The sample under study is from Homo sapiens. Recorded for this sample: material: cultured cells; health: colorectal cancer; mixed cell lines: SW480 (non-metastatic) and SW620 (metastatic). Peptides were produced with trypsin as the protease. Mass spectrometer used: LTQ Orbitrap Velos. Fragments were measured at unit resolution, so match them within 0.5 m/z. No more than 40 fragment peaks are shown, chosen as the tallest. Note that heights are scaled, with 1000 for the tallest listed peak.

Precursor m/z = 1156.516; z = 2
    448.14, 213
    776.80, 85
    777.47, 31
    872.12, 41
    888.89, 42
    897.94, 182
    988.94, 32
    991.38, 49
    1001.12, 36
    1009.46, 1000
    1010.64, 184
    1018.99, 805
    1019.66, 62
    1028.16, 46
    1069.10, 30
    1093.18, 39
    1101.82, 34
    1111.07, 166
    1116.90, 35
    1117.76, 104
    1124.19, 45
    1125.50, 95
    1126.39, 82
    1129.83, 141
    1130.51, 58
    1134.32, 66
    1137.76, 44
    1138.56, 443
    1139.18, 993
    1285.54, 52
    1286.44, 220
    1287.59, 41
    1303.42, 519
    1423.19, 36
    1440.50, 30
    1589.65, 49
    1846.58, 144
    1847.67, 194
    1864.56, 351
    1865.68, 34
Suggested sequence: C[+57.0215]DLELETNGRDHHTADLC[+57.0215]R
Confidence: fairly confident, 90%
Modified residues: carbamidomethylation on C1 and carbamidomethylation on C18
Formula: C91H146N32O35S2
Theoretical neutral mass: 2311.0070 Da
Matched intensity: 61%
Bond coverage: 6 of 18
Marked peaks: 448.14 y3; 776.80 y13 2+; 872.12 y7; 888.89 y15-H2O 2+; 897.94 y15 2+; 991.38 y8-H2O; 1009.46 y8; 1010.64 y8 isotope; 1018.99 y17 2+; 1285.54 b11-H2O; 1286.44 b11-NH3; 1287.59 b11-NH3 isotope; 1303.42 b11; 1440.50 b12; 1846.58 b16-H2O; 1847.67 b16-NH3; 1864.56 b16; 1865.68 b16 isotope